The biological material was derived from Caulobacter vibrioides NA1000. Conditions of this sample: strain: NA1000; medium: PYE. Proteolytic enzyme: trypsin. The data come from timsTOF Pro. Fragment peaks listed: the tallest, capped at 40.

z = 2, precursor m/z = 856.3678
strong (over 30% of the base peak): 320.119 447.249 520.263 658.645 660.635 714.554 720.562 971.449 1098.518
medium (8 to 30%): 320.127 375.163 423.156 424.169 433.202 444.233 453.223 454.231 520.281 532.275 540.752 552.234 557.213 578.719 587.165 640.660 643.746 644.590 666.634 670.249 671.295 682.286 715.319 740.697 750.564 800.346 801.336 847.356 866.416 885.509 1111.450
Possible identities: {"FGDMYQLGTDMFMR": "outside chance"}
Peak identities:
- 320.127: b3
- 453.223: y3
- 540.752: y9-H2O++
- 800.346: y6
- 847.356: precursor-H2O++
- 1098.518: y9
- 1111.450: b10-NH3